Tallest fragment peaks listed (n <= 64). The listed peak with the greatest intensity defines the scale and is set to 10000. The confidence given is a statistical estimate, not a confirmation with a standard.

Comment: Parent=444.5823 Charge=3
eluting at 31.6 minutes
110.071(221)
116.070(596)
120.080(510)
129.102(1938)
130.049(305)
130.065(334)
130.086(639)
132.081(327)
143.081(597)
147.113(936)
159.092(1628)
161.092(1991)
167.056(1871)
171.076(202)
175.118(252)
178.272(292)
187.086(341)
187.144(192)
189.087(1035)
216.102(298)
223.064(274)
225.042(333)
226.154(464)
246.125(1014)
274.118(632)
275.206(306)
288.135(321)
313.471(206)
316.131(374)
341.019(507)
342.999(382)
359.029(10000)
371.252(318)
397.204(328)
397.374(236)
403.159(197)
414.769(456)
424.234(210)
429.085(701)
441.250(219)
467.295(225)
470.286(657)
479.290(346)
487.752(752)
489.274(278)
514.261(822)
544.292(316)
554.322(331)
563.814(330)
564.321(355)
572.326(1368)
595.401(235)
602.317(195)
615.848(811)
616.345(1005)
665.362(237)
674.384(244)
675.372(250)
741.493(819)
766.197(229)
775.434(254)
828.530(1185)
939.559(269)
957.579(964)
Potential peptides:
1. TSWESPKQIKK, very strong, 99%
Formula: C60H98N16O18 | Mass error: +0.4 ppm | Intensity explained: 40% | Bond coverage: 7 of 10 | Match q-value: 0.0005 | From protein: Protein LYRIC (MTDH, Q86UE4) | Location: 564-574 | Measured neutral mass: 1330.725 Da | Stretches of unproven order: P6-I9
Matched peaks:
- 129.102: y1-H2O
- 130.086: y1-NH3
- 147.113: y1
- 159.092: immonium W
- 161.092: a2
- 171.076: b2-H2O
- 189.087: b2
- 275.206: y2
- 371.252: y6(2+)
- 403.159: int. SWE
- 414.769: y7(2+)
- 467.295: int. PKQI
- 470.286: y8-H2O(2+)
- 479.290: y8(2+)
- 563.814: y9-NH3(2+)
- 564.321: y9-NH3(2+) 13C
- 572.326: y9(2+)
- 615.848: y10(2+)
- 616.345: y10(2+) 13C
- 741.493: y6
- 828.530: y7
- 939.559: y8-H2O
- 957.579: y8

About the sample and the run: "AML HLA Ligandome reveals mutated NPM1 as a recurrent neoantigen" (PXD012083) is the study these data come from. Source organism: Homo sapiens. Experimental condition: clinical group: acute myeloid leukemia; extract: HLA-bound peptides (immunoprecipitation). No protease was used to prepare these peptides. For these spectra the fragmentation method was HCD.